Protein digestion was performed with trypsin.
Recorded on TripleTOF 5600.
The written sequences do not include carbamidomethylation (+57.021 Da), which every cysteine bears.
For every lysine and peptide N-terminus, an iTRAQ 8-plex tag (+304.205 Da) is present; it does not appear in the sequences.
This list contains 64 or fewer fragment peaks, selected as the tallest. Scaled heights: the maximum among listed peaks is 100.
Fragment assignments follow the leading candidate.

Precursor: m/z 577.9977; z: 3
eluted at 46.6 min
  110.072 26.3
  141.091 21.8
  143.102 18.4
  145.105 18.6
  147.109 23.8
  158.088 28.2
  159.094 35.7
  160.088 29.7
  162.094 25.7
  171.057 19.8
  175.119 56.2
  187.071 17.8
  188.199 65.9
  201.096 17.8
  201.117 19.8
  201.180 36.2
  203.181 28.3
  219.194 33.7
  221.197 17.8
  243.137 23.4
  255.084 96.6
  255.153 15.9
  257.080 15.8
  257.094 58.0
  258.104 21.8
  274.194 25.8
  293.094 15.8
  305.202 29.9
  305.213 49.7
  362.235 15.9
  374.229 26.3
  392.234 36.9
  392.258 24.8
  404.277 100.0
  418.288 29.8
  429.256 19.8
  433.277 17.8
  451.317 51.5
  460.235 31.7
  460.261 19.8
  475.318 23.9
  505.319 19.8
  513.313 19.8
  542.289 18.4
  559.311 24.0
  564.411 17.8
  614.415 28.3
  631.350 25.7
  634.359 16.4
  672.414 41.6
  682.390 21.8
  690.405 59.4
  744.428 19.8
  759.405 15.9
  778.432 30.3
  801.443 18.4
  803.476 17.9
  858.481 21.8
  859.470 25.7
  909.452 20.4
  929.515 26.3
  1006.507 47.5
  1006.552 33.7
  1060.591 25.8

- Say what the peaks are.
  {"y1 +R": 175.12, "y5": 559.31, "y6 +I": 672.41, "y7 +E": 801.44, "y8 +G": 858.48, "y9 +A": 929.52, "b2 +SL": 505.32, "b4 +QG": 690.41, "b8": 1060.59, "y5-NH3": 542.29, "whole tag": 305.21}

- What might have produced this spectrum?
  - SLQGLAGEIVGEVR, secure

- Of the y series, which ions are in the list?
  y1, y5, y6, y7, y8 and y9.